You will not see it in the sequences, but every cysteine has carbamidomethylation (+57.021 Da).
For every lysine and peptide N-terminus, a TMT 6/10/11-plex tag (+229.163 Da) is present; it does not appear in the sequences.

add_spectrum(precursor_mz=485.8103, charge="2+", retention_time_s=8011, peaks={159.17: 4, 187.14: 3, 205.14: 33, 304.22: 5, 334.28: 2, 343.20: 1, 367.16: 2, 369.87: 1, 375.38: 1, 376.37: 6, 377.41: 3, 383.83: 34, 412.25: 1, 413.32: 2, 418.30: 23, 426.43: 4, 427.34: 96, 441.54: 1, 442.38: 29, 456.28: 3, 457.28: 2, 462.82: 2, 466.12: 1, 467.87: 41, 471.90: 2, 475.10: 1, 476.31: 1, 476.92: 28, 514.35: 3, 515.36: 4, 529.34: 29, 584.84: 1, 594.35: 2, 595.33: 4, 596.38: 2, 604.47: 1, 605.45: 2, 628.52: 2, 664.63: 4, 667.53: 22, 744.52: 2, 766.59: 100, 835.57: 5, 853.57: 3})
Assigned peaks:
mz,ion
766.59,b6+
205.14,y2+
529.34,y6+
442.38,b2+
476.92,precursor-H2O++
667.53,b5+
835.57,b7-H2O+
304.22,y3+
853.57,b7+
187.14,y2-H2O+
Candidate peptides:
  IVPGAVSV: 99%
Formula: C42[13C]4H80N9[15N]O12
Mass error: -0.1 ppm
Intensity explained: 50%
Bonds covered: 4 of 7
Precursor neutral mass: 969.606 Da
Residues whose order the peaks leave open: I1-V2, P3-A5

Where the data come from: Organism: Homo sapiens. Sample conditions: run type: fraction series; strain: Jurkat; material: cells; health: T-cell acute lymphoblastic leukemia cell line; time: 4 hours; tmt channels: vehicle (DMSO) x3, ALV1 1 µM, ALV2 1 µM; fraction: 21. Enzyme used for proteolysis: trypsin. Tandem mass spectra were obtained on Orbitrap Fusion Lumos by means of CID fragmentation. Fragments were measured at unit resolution, so match them within 0.5 m/z.